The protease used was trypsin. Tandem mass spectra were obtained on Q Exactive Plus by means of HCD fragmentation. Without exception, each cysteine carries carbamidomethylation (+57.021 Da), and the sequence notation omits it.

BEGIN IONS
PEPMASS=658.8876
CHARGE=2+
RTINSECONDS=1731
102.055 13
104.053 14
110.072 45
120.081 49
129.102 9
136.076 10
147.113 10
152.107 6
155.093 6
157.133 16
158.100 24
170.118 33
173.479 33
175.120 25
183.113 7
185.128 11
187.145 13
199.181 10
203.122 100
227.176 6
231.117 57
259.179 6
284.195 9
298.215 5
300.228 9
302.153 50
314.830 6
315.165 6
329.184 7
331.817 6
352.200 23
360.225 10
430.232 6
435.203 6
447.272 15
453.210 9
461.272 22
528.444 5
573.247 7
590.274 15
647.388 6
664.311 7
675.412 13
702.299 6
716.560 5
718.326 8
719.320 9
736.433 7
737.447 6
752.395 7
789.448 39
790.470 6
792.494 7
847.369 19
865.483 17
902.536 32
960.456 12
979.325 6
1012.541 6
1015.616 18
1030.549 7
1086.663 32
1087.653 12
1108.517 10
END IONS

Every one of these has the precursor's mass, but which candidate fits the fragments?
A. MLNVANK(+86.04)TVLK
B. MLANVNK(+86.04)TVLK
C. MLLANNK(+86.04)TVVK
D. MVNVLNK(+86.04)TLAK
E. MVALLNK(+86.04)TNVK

Answer: E, MVALLNK(+86.04)TNVK. Matched b and y fragment ions: 1 for A, 1 for B, 1 for C, 3 for D and 10 for E.

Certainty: 90%
Annotated peaks: y1 = 147.113; y3 = 360.225; y4 = 461.272; y5 = 675.412; y6 = 789.448; y7 = 902.536; y8 = 1015.616; y9 = 1086.663; b2 = 231.117; b3 = 302.153; y1-H2O = 129.102; a2 = 203.122; int VAL = 284.195; int ALL = 298.215; int TNV = 315.165; int NK(+86.04)T = 430.232; imm. M = 104.053